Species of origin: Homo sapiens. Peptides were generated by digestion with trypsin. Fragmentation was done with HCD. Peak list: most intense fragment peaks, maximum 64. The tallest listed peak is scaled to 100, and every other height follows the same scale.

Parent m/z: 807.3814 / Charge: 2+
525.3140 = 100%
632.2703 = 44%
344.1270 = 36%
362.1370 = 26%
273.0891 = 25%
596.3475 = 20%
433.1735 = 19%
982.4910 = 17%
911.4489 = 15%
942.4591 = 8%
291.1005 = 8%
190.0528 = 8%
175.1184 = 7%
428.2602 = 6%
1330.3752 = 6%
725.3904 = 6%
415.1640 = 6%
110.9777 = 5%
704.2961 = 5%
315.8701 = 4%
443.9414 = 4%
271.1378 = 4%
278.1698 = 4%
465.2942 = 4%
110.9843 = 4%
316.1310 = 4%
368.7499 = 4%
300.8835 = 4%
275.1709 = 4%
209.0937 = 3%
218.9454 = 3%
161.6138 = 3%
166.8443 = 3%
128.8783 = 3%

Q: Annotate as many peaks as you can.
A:
y5: 525.3140
b6: 632.2703
b3-H2O: 344.1270
b3: 362.1370
b2-H2O: 273.0891
y6: 596.3475
b4: 433.1735
y10: 982.4910
y9: 911.4489
b2: 291.1005
b1: 190.0528
y1: 175.1184
y4: 428.2602
y7: 725.3904
b4-H2O: 415.1640
internal AAQ: 271.1378

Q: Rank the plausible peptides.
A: (+42.01)-M(+15.99)TAAQAAGEEAPPGVR [99%]

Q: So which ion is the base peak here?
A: m/z 525.3140: y5, the last 5 residues (PPGVR), charge 1+.

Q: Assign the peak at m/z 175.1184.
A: At m/z 175.1184: y1, corresponding to the last residue (R), charge 1+.